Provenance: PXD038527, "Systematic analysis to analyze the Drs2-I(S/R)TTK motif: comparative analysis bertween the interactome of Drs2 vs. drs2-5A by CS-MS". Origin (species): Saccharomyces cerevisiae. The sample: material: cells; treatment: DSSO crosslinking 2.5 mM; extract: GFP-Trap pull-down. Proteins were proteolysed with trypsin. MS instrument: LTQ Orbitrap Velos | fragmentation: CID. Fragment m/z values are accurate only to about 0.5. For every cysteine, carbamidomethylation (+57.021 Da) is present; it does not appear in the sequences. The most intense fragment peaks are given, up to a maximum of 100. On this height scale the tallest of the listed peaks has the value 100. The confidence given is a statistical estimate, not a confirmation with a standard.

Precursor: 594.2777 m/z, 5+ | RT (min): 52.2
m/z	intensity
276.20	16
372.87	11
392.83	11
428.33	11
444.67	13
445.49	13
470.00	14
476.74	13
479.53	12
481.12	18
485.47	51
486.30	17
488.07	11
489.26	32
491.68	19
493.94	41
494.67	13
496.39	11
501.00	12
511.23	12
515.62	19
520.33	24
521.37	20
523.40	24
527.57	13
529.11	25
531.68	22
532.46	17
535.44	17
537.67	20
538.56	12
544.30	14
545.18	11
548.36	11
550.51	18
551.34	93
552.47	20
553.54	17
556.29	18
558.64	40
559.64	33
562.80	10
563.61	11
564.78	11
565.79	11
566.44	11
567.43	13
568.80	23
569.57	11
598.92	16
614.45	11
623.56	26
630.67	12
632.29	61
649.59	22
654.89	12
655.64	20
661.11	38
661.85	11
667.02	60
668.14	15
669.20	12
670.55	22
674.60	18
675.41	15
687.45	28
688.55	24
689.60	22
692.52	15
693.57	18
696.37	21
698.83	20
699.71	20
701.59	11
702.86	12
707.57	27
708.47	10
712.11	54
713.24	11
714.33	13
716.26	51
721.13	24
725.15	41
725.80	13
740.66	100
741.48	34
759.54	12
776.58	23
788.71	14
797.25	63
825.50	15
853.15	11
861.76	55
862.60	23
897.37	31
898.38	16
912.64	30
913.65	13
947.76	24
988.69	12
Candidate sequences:
  AN(+0.98)SDKELNNSTAEIFSEAHDDFVEKR - 60%
  ANSDKELNN(+0.98)STAEIFSEAHDDFVEKR - 10%
  ANSDKELN(+0.98)NSTAEIFSEAHDDFVEKR - 10%
Observed mass: 2966.352 Da
Fragment matches, assuming the first: 632.29 -> y16 3+; 661.11 -> y17 3+; 667.02 -> y11 2+; 797.25 -> y13 2+; 861.76 -> y14 2+ or b16 2+; 897.37 -> y15 2+